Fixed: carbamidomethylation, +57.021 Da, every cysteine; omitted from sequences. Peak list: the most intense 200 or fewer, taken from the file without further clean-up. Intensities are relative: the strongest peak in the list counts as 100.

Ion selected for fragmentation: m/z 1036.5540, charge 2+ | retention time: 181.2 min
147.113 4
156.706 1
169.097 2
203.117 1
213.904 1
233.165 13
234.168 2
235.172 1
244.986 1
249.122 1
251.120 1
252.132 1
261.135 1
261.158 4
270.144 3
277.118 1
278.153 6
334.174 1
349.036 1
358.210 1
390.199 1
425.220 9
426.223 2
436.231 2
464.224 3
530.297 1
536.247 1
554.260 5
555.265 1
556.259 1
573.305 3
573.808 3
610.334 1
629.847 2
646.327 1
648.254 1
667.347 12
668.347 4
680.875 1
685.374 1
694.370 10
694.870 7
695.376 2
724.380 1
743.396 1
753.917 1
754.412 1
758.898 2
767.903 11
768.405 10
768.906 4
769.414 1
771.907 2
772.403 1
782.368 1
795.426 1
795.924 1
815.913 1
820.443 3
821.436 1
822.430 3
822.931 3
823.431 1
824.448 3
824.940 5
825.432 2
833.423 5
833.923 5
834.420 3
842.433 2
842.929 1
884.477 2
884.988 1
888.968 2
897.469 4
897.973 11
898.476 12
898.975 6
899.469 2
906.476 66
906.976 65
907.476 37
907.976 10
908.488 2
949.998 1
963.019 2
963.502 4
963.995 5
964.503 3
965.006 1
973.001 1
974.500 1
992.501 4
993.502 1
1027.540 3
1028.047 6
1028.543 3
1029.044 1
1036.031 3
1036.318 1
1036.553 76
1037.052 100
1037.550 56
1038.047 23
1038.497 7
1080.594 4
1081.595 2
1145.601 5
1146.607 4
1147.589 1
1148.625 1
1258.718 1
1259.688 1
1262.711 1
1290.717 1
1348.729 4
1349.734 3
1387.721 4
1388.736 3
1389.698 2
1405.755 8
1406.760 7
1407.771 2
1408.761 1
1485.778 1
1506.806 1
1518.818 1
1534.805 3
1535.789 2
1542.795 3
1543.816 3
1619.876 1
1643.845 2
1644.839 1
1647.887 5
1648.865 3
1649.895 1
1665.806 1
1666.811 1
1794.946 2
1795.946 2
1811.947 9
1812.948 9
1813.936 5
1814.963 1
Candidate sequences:
  FIPATGHSLRPLDIEFMK 0.99
Molecular formula: C96H150N24O25S
Mass error: +0.5 ppm
Backbone bonds with an ion: 15 of 17
Organism: Homo sapiens
Neutral mass: 2071.093 Da
What each peak is: 147.113 [y1] | 169.097 [int(PA)] | 233.165 [a2] | 234.168 [a2 13C] | 235.172 [a2 13C2] | 249.122 [int(EF-CO)] | 252.132 [int(PAT-H2O)] | 261.158 [b2] | 270.144 [int(PAT)] | 277.118 [int(EF)] | 278.153 [y2] | 358.210 [b3] | 390.199 [int(IEF)] | 425.220 [y3] | 426.223 [y3 13C] | 464.224 [int(PATGH)] | 530.297 [b5] | 536.247 [y4-H2O] | 554.260 [y4] | 555.265 [y4 13C] | 667.347 [y5] | 668.347 [y5 13C] | 694.370 [b13-H2O 2+] | 694.870 [b13-H2O 2+ 13C] | 695.376 [b13-H2O 2+ 13C2] | 724.380 [b7] | 743.396 [y12 2+] | 771.907 [y13 2+] | 772.403 [y13 2+ 13C] | 782.368 [y6] | 822.430 [y14 2+] | 822.931 [y14 2+ 13C] | 823.431 [y14 2+ 13C2] | 824.448 [b15 2+] | 888.968 [b16-H2O 2+] | 897.469 [y16-H2O 2+] | 897.973 [b16 2+] | 898.476 [b16 2+ 13C] | 898.975 [b16 2+ 13C2] | 899.469 [b16 2+ 13C3] | 906.476 [y16 2+] | 906.976 [y16 2+ 13C] | 907.476 [y16 2+ 13C2] | 907.976 [y16 2+ 13C3] | 963.019 [y17 2+] | 963.502 [b17 2+] | 963.995 [b17 2+ 13C] | 964.503 [b17 2+ 13C2] | 965.006 [b17 2+ 13C3] | 974.500 [y8-H2O] | 992.501 [y8] | 993.502 [y8 13C] | 1027.540 [p-H2O 2+] | 1028.047 [p-NH3 2+] | 1028.543 [p-NH3 2+ 13C] | 1029.044 [p-NH3 2+ 13C2] | 1036.553 [p 2+] | 1037.052 [p 2+ 13C] | 1037.550 [p 2+ 13C2] | 1038.047 [p 2+ 13C3] | 1080.594 [b10] | 1081.595 [b10 13C] | 1148.625 [y9] | 1290.717 [b12] | 1348.729 [y11] | 1349.734 [y11 13C] | 1387.721 [b13-H2O] | 1405.755 [b13] | 1406.760 [b13 13C] | 1407.771 [b13 13C2] | 1485.778 [y12] | 1518.818 [b14] | 1542.795 [y13] | 1619.876 [a15] | 1643.845 [y14] | 1644.839 [y14 13C] | 1647.887 [b15] | 1794.946 [b16] | 1795.946 [b16 13C] | 1811.947 [y16] | 1812.948 [y16 13C] | 1813.936 [y16 13C2]

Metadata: The sample was obtained from Homo sapiens. The sample: material: peripheral blood mononuclear cell nuclear extract; treatment: none (nuclear proteome); extract: nuclear extract, FASP digest; method: label-free, SAX fractionation; fraction: SAX pH 6. Note that fragmentation was by HCD.